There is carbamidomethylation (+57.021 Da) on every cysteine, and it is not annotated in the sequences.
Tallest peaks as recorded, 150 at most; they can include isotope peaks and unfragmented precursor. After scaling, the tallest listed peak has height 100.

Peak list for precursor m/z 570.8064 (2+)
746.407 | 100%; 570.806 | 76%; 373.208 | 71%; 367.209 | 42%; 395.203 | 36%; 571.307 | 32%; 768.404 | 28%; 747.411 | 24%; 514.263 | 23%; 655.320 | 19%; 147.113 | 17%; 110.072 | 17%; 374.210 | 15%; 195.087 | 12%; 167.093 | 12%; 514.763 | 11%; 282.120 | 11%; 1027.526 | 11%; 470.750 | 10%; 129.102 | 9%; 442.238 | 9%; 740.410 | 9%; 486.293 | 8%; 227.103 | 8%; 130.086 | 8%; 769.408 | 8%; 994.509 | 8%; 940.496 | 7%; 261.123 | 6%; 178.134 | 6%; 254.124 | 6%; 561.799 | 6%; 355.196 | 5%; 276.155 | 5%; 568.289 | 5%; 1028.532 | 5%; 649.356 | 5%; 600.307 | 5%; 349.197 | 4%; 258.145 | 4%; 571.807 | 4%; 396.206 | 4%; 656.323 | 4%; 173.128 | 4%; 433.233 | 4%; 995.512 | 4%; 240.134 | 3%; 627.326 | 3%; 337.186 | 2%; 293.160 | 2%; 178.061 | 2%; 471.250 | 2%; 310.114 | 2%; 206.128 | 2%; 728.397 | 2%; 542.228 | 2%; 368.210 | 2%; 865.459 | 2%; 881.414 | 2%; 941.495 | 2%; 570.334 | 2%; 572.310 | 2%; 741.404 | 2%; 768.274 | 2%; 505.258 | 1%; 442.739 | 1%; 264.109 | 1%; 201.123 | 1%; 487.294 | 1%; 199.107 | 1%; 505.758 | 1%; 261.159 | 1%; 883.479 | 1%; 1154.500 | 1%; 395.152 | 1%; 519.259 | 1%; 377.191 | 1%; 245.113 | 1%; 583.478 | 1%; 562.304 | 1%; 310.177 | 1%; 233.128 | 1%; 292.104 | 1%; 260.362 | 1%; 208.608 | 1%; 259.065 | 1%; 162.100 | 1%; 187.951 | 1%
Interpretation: ISGHPYLPEK
Reliability: confident
Alternative assignments: -
Elemental formula: C53H81N13O15
Error: +0.6 ppm
Intensity explained: 93%
From protein: Sperm microtubule inner protein 6 (SPMIP6, Q8NCR6)
Species: Homo sapiens
Measured neutral mass: 1139.598 Da
Matched peaks:
y1: 147.113
y2: 276.155
y3: 373.208
y4: 486.293
y5: 649.356
y6: 746.407
y7++: 442.238
y8: 940.496
y8++: 470.750
y9: 1027.526
y9++: 514.263
b2: 201.123
b3: 258.145
b4: 395.203
b6: 655.320
b7: 768.404
b8: 865.459
b8++: 433.233
b9: 994.509
y1-H2O: 129.102
y1-NH3: 130.086
y3-H2O: 355.196
y6-H2O: 728.397
y9-H2O++: 505.258
b3-H2O: 240.134
b4-H2O: 377.191
a2: 173.128
a4: 367.209
a6: 627.326
a7: 740.410
prec-H2O++: 561.799
prec++: 570.806
int(GH-CO): 167.093
int(GH): 195.087
int(PE-CO): 199.107
int(PE): 227.103
int(PY-CO): 233.128
int(PY): 261.123
int(SGH-H2O): 264.109
int(SGH): 282.120
int(PYL): 374.210
int(PYLPE): 600.307
immonium H: 110.072
a4 13C: 368.210
b4 13C: 396.206
y7++ 13C: 442.739
y8++ 13C: 471.250
y4 13C: 487.294
y9-H2O++ 13C: 505.758
y9++ 13C: 514.763
prec-H2O++ 13C: 562.304
prec++ 13C: 571.307
prec++ 13C2: 571.807
prec++ 13C3: 572.310
b6 13C: 656.323
y6 13C: 747.411
b7 13C: 769.408
y8 13C: 941.495
b9 13C: 995.512
y9 13C: 1028.532

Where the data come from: The sample material stems from Homo sapiens. Precursors were fragmented using HCD.